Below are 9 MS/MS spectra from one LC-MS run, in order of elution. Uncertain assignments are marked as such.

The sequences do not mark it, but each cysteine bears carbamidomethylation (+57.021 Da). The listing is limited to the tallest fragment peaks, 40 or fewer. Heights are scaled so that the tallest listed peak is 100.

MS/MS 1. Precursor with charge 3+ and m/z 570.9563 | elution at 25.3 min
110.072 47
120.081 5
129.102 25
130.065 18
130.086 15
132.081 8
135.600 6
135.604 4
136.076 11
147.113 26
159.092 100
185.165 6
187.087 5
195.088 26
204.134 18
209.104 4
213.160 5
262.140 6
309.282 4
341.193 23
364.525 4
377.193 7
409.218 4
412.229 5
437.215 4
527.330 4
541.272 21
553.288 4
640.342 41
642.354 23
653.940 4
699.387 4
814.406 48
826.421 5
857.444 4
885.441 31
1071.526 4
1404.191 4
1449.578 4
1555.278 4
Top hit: IVRASN[+0.9840]GDAWVEAHGK - 99%
Molecular formula: C74H115N23O24 | Theoretical neutral mass: 1709.8485 Da | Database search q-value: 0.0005
Peak assignments:
- immonium H, 110.07
- y1-H2O, 129.10
- y1-NH3, 130.09
- y1, 147.11
- immonium W, 159.09
- a2, 185.17
- internal HG, 195.09
- y2, 204.13
- internal AH, 209.10
- b2, 213.16
- y3, 341.19
- y4, 412.23
- internal VEAH, 437.22
- b5, 527.33
- y5, 541.27
- y6, 640.34
- b6, 642.35
- b8, 814.41
- y7, 826.42
- a9, 857.44
- b9, 885.44
- b10, 1071.53

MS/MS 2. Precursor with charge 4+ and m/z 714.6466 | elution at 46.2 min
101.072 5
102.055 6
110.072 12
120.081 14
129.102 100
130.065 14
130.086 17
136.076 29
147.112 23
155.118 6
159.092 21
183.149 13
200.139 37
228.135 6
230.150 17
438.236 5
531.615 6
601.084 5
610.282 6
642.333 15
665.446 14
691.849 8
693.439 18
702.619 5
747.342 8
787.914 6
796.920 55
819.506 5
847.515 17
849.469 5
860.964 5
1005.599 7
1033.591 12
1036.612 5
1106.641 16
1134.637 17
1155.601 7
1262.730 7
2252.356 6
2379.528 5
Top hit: NIPRLVPGWTKPITIGRHAHGDQYK via the M+1 peak - 90%
Molecular formula: C130H204N40O33 | Theoretical neutral mass: 2853.5514 Da | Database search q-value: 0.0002
Peak assignments:
- immonium Q, 101.07
- immonium H, 110.07
- y1-H2O, 129.10
- y1-NH3, 130.09
- immonium Y, 136.08
- y1, 147.11
- immonium W, 159.09
- a2, 200.14
- b2, 228.14
- internal TK, 230.15
- y3, 438.24
- y14+++, 531.62
- y5, 610.28
- a6, 665.45
- y12++, 691.85
- b6, 693.44
- y6, 747.34
- y14-H2O++, 787.91
- y14++, 796.92
- b8, 847.52
- y15++, 860.96
- a9, 1005.60
- b9, 1033.59
- a10, 1106.64
- b10, 1134.64
- b11, 1262.73

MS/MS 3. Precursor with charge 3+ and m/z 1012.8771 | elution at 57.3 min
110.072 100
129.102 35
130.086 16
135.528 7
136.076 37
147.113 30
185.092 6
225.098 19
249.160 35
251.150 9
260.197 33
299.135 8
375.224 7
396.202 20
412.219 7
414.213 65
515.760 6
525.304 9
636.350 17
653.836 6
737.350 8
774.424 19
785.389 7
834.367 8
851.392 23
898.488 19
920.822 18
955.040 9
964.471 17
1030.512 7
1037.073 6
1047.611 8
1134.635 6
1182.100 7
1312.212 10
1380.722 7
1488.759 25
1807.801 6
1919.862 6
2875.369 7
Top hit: YIHSANVLHRDLKPSNLLINTTCDLK via the M+1 peak - 60% or YIHSANVLHRDLKPSNLLLNTTCDLK via the M+1 peak - 25%
Peak assignments, taking the likeliest candidate:
- immonium H, 110.07
- y1-H2O, 129.10
- y1-NH3, 130.09
- immonium Y, 136.08
- y1, 147.11
- internal PS, 185.09
- internal HS, 225.10
- a2, 249.16
- internal IH, 251.15
- y2, 260.20
- internal PSN, 299.14
- y3, 375.22
- b3-H2O, 396.20
- internal PSNL, 412.22
- b3, 414.21
- internal PSNLL, 525.30
- b11++, 653.84
- y6, 737.35
- b13++, 774.42
- b7, 785.39
- y7-NH3, 834.37
- y7, 851.39
- b8, 898.49
- y8, 964.47
- y13, 1488.76

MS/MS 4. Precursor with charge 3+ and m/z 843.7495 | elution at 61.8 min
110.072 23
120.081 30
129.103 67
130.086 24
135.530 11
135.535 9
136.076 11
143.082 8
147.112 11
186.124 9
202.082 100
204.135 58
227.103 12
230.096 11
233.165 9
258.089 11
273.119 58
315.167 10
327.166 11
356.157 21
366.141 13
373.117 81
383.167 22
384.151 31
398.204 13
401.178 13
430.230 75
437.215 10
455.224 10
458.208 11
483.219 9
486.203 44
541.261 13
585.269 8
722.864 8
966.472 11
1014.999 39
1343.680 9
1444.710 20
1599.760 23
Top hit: SNAAGVPCDLVTGEERLTVEPEGK via the M+1 peak - 90%
Molecular formula: C105H174N30O40S | Theoretical neutral mass: 2527.2224 Da | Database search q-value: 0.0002
Peak assignments:
- y1-H2O, 129.10
- y1-NH3, 130.09
- internal AA, 143.08
- y1, 147.11
- y2-H2O, 186.12
- b2, 202.08
- y2, 204.14
- internal EP, 227.10
- internal PC-CO, 230.10
- internal PC, 258.09
- b3, 273.12
- y3-H2O, 315.17
- internal PCD, 373.12
- b5-H2O, 383.17
- b5-NH3, 384.15
- b5, 401.18
- y4, 430.23
- b6-NH3, 483.22
- internal PCDL, 486.20
- y5-H2O, 541.26
- internal PCDLV, 585.27
- y13++, 722.86
- y17++, 966.47
- y18++, 1015.00
- y12, 1343.68

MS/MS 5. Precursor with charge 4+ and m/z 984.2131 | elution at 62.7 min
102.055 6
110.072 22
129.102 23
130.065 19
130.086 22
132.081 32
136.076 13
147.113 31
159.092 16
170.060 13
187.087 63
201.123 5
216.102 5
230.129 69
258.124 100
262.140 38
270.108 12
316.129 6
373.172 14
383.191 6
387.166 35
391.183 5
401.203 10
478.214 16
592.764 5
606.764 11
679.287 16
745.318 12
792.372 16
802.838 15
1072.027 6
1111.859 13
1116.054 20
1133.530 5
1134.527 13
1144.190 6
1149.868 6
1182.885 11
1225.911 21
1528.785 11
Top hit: AWEVDTCRGHYNNVSCAVFHPRQELILSNSEDK via the M+2 peak - 75% or AWEVDTCRGHYNN[+0.9840]VSCAVFHPRQELILSNSEDK via the M+1 peak - 10%
Peak assignments, taking the likeliest candidate:
- immonium E, 102.06
- immonium H, 110.07
- y1-H2O, 129.10
- y1-NH3, 130.09
- immonium Y, 136.08
- y1, 147.11
- immonium W, 159.09
- y3-H2O++, 187.09
- internal LS, 201.12
- a2, 230.13
- b2, 258.12
- y2, 262.14
- internal WE, 316.13
- y3-H2O, 373.17
- b3, 387.17
- y3, 391.18
- y4, 478.21
- b10++, 606.76
- y6, 679.29
- b12++, 745.32
- y7, 792.37
- y18++, 1072.03
- y13, 1528.79

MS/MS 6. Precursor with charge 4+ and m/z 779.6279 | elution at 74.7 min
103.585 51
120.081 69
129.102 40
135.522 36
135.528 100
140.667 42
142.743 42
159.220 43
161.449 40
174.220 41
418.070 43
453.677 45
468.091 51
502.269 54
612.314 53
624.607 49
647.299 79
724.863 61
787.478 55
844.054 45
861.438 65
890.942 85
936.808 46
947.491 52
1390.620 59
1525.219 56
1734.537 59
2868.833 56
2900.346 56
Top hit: ELRLRGYDYGPQFQGICEATLEGEQGK via the M+1 peak - 90%
Molecular formula: C135H208N38O45S | Theoretical neutral mass: 3113.4876 Da | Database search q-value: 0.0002
Peak assignments:
- immonium F, 120.08
- y1-H2O, 129.10
- b8++, 502.27
- b10++, 612.31
- y6, 647.30
- b12++, 724.86
- y8, 861.44
- b15++, 890.94
- b16++, 947.49

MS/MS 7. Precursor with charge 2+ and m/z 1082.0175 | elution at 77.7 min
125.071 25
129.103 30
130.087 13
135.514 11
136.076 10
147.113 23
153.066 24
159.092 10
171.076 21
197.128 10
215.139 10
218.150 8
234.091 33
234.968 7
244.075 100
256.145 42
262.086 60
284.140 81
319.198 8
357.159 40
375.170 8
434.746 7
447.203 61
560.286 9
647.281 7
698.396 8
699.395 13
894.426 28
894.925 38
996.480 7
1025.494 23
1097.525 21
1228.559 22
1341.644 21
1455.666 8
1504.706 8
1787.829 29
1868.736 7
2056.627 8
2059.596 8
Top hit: CTIPWYIMTSGRTMESTK via the M+1 peak - 90%
Molecular formula: C93H148N24O29S3 | Theoretical neutral mass: 2161.0006 Da | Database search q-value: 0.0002
Peak assignments:
- y1-H2O, 129.10
- y1-NH3, 130.09
- immonium Y, 136.08
- y1, 147.11
- immonium W, 159.09
- internal TI-H2O, 197.13
- internal TI, 215.14
- a2, 234.09
- b2-H2O, 244.08
- internal PW-CO, 256.15
- b2, 262.09
- internal PW, 284.14
- b3-H2O, 357.16
- b3, 375.17
- y4-NH3, 447.20
- internal IPWY, 560.29
- y15++, 894.43
- y15++ iso1, 894.93
- y9, 996.48
- y10, 1097.53
- y11, 1228.56
- y12, 1341.64
- y13, 1504.71
- y15, 1787.83

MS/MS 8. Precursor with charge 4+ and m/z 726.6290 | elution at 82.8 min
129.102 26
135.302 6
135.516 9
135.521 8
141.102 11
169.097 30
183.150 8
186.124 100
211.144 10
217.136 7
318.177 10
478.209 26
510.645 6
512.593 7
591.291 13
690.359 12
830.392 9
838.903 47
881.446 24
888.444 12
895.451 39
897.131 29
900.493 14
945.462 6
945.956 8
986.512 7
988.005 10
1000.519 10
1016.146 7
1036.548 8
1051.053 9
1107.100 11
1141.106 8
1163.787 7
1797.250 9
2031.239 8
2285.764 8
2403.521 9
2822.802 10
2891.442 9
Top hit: NVPNWHRDLVRVCENIPIVLCGNK via the M+1 peak - 85%
Molecular formula: C126H204N40O35S2 | Theoretical neutral mass: 2901.4854 Da | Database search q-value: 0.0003
Peak assignments:
- y1-H2O, 129.10
- internal IP-CO, 183.15
- a2, 186.12
- internal IP, 211.14
- y3, 318.18
- y4, 478.21
- y5, 591.29
- y6, 690.36
- b22+++, 881.45
- b14++, 888.44
- y22+++, 897.13
- y8, 900.49
- b15++, 945.46
- b15++ iso1, 945.96

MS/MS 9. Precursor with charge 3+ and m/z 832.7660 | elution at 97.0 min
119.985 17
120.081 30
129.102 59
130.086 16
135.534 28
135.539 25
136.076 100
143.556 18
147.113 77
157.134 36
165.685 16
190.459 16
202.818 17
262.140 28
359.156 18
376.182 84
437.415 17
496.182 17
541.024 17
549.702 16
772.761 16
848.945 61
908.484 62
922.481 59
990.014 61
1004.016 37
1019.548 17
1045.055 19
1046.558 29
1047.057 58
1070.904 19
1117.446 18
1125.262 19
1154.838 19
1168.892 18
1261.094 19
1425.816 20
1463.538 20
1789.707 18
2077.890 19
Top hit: AIVQEATRMLRNAAGNFYINDK via the M+1 peak - 90%
Molecular formula: C108H175N33O33S | Theoretical neutral mass: 2494.2751 Da | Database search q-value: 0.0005
Peak assignments:
- immonium F, 120.08
- y1-H2O, 129.10
- y1-NH3, 130.09
- immonium Y, 136.08
- y1, 147.11
- a2, 157.13
- y2, 262.14
- y3-NH3, 359.16
- y3, 376.18
- b16++, 848.95
- b17++, 922.48
- b18++, 1004.02

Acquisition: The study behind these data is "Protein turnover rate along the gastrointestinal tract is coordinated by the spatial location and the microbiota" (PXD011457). Sample: Mus musculus. Sample conditions: fraction: SAX fraction pH 3. Proteins were subjected to digestion with trypsin. The peptide ions were fragmented by HCD.